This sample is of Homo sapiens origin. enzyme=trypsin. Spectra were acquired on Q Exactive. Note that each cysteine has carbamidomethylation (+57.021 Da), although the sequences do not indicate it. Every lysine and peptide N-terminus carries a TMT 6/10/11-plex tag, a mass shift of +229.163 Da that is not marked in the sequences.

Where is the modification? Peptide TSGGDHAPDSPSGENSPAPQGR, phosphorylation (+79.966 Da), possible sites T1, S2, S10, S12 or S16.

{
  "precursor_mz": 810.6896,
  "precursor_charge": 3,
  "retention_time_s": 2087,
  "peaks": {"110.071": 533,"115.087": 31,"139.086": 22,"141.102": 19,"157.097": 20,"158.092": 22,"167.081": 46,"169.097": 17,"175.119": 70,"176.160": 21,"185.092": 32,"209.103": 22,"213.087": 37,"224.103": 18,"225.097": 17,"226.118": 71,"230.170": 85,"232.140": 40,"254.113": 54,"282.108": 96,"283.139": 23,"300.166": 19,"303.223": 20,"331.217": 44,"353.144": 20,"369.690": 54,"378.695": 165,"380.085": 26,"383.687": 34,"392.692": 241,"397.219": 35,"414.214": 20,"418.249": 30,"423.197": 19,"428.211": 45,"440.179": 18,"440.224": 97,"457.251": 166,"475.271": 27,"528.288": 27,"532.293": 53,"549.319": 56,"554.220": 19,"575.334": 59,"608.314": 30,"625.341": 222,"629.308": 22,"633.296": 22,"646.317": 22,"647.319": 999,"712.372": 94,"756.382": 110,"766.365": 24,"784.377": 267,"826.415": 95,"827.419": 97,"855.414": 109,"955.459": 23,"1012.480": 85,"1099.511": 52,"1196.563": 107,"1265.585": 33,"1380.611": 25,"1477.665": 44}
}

ion(s): y11 at 1099.511 and y12 at 1196.563 | fits: S10 | does not fit: S12. The fragment evidence, y7 at 712.372, y8 at 826.415 and y12 at 1196.563, agrees with S10 but not with S16. Looking at b6 2+ at 392.692, b5 at 647.319 and b6 at 784.377, the match is with S10, not with S2. S10 bears the modification, and the peptide is TSGGDHAPDS[Phospho]PSGENSPAPQGR.

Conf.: near certain
Fragment matches:
110.07,Imm-H
141.10,internal AP-CO
157.10,internal PS-CO
158.09,y1-NH3
167.08,internal PS-H2O
169.10,internal AP
175.12,y1
185.09,internal PS
209.10,internal HA
213.09,internal PD
226.12,internal PQ
230.17,whole tag
232.14,y2
283.14,internal PQG
303.22,a1
331.22,b1
380.09,internal PDS[Phospho]
383.69,b6-H2O 2+
392.69,b6 2+
418.25,b2
428.21,b7 2+
440.22,y4-NH3
457.25,y4
475.27,b3
528.29,y5
532.29,b4
608.31,y6-NH3
625.34,y6
629.31,b5-H2O
633.30,y13-H3PO4 2+
647.32,b5
712.37,y7
756.38,a6
766.37,b6-H2O
784.38,b6
826.42,y8
827.42,a7
855.41,b7
955.46,y9
1012.48,y10
1099.51,y11
1196.56,y12
1265.59,y13-H3PO4
1380.61,y14-H3PO4
1477.67,y15-H3PO4